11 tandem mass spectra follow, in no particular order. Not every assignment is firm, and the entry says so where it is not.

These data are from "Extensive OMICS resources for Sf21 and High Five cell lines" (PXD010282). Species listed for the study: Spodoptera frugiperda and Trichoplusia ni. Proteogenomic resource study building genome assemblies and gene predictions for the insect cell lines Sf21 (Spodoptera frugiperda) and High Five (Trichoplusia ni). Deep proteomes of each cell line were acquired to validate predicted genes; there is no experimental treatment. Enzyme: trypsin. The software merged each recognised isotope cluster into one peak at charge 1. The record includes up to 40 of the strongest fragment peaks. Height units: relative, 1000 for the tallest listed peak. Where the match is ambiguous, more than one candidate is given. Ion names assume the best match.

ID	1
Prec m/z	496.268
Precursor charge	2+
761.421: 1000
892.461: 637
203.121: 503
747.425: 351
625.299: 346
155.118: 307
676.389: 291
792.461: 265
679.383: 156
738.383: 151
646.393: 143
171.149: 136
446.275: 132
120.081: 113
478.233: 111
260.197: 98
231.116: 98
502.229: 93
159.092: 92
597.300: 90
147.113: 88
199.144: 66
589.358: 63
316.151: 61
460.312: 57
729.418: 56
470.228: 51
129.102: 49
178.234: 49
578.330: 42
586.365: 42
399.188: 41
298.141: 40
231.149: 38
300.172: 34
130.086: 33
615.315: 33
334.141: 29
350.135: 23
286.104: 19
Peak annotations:
y1+ +K: 147.113
y2+ +L: 260.197
y3+ +W: 446.275
y5+ +SL: 646.393
y6+ +D: 761.421
y7+ +M: 892.461
b2+ +VM: 231.116
y1-H2O+: 129.102
y1-NH3+: 130.086
a2+: 203.121
int DSL-H2O: 298.141
int LW: 300.172
int DSL: 316.151
int DSLW: 502.229
imm. W: 159.092
Top hit: VMDSLWLK
Confidence: very high, 99%
Molecular formula: C46H74N10O12S | Calculated monoisotopic mass: 990.5208 Da | Measured neutral mass: 990.521 Da

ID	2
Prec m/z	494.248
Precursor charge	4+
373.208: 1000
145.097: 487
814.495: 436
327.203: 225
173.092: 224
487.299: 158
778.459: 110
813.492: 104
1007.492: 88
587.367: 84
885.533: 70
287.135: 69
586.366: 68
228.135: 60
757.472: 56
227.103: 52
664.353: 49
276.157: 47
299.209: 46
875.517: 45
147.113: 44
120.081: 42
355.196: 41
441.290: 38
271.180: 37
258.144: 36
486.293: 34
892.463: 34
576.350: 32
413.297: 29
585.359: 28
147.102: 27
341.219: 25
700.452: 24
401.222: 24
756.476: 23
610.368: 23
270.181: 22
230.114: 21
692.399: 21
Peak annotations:
y1+ +K: 147.113
y5+: 576.350
b5+: 664.353
b7+ +LD: 892.463
b8+ +D: 1007.492
b2-H2O+: 276.157
imm. F: 120.081
Top hit: HRLEQLDDFDESSVRK
Confidence: high, 90%
Molecular formula: C83H132N26O30 | Calculated monoisotopic mass: 1972.9603 Da | Measured neutral mass: 1972.963 Da

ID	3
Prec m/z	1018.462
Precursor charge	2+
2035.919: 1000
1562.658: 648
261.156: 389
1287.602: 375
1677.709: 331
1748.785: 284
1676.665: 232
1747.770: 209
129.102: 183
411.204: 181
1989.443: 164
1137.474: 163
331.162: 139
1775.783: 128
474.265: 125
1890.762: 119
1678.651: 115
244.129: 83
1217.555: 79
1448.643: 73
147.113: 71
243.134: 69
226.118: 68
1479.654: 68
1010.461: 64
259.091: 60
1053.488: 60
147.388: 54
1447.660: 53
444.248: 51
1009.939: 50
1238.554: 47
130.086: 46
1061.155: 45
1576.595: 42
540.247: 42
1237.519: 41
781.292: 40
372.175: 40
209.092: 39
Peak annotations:
y1+ +K: 147.113
y2+ +N: 261.156
y4+ +NV: 474.265
b3+ +(pyro)-QWL: 411.204
b4+ +E: 540.247
b10+: 1287.602
b12+ +C(cam)D: 1562.658
b14+ +NV: 1775.783
y1-H2O+: 129.102
y1-NH3+: 130.086
y2-NH3+: 244.129
y10-NH3+: 1237.519
y12-NH3+: 1479.654
a14+: 1747.770
precursor-NH3++: 1009.939
precursor+: 2035.919
int LEE: 372.175
a14+ M+1: 1748.785
Top hit: (pyro)-QWLEEIDRYAC(cam)DNVNK
Confidence: high, 90%
Molecular formula: C88H130N24O30S | Calculated monoisotopic mass: 2034.9105 Da | Measured neutral mass: 2034.909 Da

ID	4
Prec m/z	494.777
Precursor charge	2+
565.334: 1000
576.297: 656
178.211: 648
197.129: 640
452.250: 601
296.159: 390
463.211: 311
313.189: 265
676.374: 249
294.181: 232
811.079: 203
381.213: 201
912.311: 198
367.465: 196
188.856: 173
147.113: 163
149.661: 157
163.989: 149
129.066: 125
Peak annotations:
y1+ +K: 147.113
y2+ +F: 294.181
y3+ +S: 381.213
y4+ +A: 452.250
y5+ +L: 565.334
b3+ +(pyro)-QIA: 296.159
a2+: 197.129
int IAQ: 313.189
Top hit: (pyro)-QIAQLASFK
Confidence: very high, 99%
Molecular formula: C46H73N11O13 | Calculated monoisotopic mass: 987.5389 Da | Measured neutral mass: 987.539 Da

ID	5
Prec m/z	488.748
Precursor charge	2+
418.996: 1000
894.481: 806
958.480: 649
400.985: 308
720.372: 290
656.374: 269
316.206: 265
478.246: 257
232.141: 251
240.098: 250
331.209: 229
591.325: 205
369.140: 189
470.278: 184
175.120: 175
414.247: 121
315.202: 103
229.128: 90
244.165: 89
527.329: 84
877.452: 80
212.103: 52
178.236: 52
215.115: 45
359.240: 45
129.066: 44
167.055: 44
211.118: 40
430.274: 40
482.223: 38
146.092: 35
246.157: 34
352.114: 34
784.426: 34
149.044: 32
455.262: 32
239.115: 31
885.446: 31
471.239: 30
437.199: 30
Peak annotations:
y1+ +R: 175.120
y2+ +G: 232.141
y3+ +V: 331.209
y4+ +M(ox): 478.246
y5+ +L: 591.325
y6+ +E: 720.372
y2-NH3+: 215.115
y4-CH4SO+: 414.247
y5-CH4SO+: 527.329
y6-CH4SO+: 656.374
b2-H2O+: 239.115
b2-NH3+: 240.098
b3-NH3+: 369.140
b4-NH3+: 482.223
a2+: 229.128
Top hit: QQELM(ox)VGR
Confidence: very high, 99%
Molecular formula: C39H69N13O14S | Calculated monoisotopic mass: 975.4808 Da | Measured neutral mass: 975.481 Da

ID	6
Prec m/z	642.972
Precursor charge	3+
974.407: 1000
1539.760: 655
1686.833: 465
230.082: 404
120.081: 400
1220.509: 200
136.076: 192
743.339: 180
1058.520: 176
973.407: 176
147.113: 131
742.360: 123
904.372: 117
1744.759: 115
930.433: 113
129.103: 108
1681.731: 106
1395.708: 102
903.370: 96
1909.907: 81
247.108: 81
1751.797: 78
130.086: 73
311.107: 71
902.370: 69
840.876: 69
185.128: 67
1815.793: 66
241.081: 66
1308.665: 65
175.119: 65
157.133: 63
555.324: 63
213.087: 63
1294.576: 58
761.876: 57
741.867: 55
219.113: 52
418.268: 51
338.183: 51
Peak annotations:
y1+ +K: 147.113
y4+ +ATV: 418.268
y5+ +H: 555.324
y8+ +DEM: 930.433
y9+ +K: 1058.520
y11+ +HI: 1308.665
y12+ +S: 1395.708
y13++ +S: 741.867
y14+ +G: 1539.760
y15+ +F: 1686.833
b2+ +(pyro)-QE: 241.081
b15+: 1681.731
y1-H2O+: 129.103
y1-NH3+: 130.086
y14-NH3++: 761.876
a2+: 213.087
int SHI: 338.183
imm. F: 120.081
Top hit: (pyro)-QEFGSSHIKDEMHATVK
Confidence: very high, 99%
Molecular formula: C83H127N23O28S | Calculated monoisotopic mass: 1925.8942 Da | Measured neutral mass: 1925.894 Da

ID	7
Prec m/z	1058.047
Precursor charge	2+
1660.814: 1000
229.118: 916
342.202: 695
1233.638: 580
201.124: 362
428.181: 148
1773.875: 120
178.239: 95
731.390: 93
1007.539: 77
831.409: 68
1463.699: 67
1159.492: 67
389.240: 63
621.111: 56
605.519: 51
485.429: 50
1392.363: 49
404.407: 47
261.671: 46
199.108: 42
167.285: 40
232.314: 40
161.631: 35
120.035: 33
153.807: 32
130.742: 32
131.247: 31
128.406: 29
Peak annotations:
y3+ +IEK: 389.240
y6+ +NDL: 731.390
y8+ +YL: 1007.539
y10+ +PE: 1233.638
y14+: 1660.814
y15+ +L: 1773.875
b2+ +DL: 229.118
b3+ +I: 342.202
a2+: 201.124
int PT: 199.108
int PTDN: 428.181
Top hit: DLILPTDNPEYLNDLIEK
Confidence: high, 90%
Molecular formula: C95H151N21O33 | Calculated monoisotopic mass: 2114.0783 Da | Measured neutral mass: 2114.079 Da

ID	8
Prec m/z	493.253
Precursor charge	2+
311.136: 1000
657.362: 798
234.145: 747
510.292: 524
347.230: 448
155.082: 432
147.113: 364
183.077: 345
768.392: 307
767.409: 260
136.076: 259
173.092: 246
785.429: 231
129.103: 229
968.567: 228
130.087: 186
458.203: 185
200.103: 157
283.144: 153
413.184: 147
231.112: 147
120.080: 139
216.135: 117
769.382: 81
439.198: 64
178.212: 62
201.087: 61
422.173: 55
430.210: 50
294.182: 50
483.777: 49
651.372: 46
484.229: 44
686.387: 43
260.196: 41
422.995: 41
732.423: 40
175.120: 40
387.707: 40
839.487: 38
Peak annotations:
y1+ +K: 147.113
y2+ +S: 234.145
y3+ +L: 347.230
y4+ +Y: 510.292
y5+ +F: 657.362
y6+ +Q: 785.429
b2+ +EA: 201.087
y1-H2O+: 129.103
y1-NH3+: 130.087
y2-H2O+: 216.135
y6-H2O+: 767.409
y6-NH3+: 768.392
b2-H2O+: 183.077
b3-H2O+: 311.136
b4-H2O+: 458.203
a2+: 173.092
int AQ: 200.103
int QFY: 439.198
imm. F: 120.080
imm. Y: 136.076
Top hit: EAQFYLSK
Confidence: very high, 99%
Molecular formula: C46H68N10O14 | Calculated monoisotopic mass: 984.4916 Da | Measured neutral mass: 984.491 Da

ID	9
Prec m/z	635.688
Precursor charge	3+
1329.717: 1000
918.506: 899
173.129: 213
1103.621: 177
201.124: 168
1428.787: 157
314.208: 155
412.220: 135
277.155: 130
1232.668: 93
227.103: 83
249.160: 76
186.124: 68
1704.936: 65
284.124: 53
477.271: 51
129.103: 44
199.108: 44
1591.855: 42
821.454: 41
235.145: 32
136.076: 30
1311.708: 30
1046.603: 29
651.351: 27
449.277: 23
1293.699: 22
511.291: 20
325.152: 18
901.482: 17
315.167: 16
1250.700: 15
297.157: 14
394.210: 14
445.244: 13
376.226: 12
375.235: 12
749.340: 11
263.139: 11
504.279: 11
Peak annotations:
y3+ +LSR: 375.235
y4+ +E: 504.279
y5+ +F: 651.351
y7+ +GL: 821.454
y8+ +P: 918.506
y9+ +K: 1046.603
y10+ +G: 1103.621
y11+ +E: 1232.668
y12+ +P: 1329.717
y13+ +V: 1428.787
y14+ +Y: 1591.855
y15+ +L: 1704.936
b2+ +SI: 201.124
b3+ +L: 314.208
b4+ +Y: 477.271
y8-NH3+: 901.482
y12-H2O+: 1311.708
a2+: 173.129
a4+: 449.277
int GK: 186.124
int PE-CO: 199.108
int PE: 227.103
int YV-CO: 235.145
int LY-CO: 249.160
int YV: 263.139
int LY: 277.155
int PEG: 284.124
int EGK-H2O: 297.157
int EGK: 315.167
int LYV: 376.226
int PEGK: 412.220
imm. Y: 136.076
Top hit: SILYVPEGKPGLFELSR
Confidence: very high, 99%
Molecular formula: C89H141N21O25 | Calculated monoisotopic mass: 1904.0407 Da | Measured neutral mass: 1904.042 Da

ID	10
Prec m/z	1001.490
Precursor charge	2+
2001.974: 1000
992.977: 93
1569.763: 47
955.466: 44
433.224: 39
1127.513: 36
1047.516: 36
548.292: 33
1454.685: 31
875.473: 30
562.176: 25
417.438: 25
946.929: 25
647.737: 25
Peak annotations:
y4+: 548.292
y7+ +LVD: 875.473
y9+ +GD: 1047.516
y15+: 1569.763
b3+ +RFE: 433.224
b9+: 955.466
b11+ +GD: 1127.513
b14+ +LVD: 1454.685
precursor-NH3++: 992.977
precursor+: 2001.974
Top hit: RFEPPAAADGDLVDMLER
Confidence: low, 60%
Measured neutral mass: 2000.965 Da

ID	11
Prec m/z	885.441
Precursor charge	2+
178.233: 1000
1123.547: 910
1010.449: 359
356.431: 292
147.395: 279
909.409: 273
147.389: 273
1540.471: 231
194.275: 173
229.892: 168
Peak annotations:
y9+: 909.409
y10+ +T: 1010.449
y11+ +I: 1123.547
Top hit: TTLMSIITGMTSATEGR
Confidence: low, 60%
Measured neutral mass: 1768.867 Da